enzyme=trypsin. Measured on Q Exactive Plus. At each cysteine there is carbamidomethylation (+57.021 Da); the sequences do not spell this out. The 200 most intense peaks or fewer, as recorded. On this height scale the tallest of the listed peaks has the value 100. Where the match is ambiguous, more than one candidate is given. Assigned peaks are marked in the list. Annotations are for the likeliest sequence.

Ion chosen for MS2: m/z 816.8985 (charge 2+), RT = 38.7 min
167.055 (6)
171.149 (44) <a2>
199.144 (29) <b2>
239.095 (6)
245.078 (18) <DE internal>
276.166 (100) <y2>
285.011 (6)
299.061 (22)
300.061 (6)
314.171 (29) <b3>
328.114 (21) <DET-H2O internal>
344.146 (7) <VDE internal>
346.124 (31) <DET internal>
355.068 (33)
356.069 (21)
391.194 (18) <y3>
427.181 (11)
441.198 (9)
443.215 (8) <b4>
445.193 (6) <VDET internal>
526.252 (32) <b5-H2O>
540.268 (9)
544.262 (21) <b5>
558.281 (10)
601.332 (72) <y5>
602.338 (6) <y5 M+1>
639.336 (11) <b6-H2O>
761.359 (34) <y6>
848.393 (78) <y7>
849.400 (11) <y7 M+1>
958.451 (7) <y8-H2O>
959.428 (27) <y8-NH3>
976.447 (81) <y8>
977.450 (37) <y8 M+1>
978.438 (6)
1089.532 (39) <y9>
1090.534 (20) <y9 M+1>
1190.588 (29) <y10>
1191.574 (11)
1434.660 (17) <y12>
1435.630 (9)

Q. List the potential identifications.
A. VVDETIQSCPIDTR
Posterior probability: 99%
Alternatives: n/a

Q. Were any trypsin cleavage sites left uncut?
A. The peptide contains none.

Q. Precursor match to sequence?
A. Compared with the calculated m/z (816.8985), the error amounts to 0.0 ppm.

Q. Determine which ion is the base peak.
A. What appears at m/z 276.166 is y2, namely the last 2 residues (TR), charge 1+.

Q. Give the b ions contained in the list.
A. b2, b3, b4 and b5.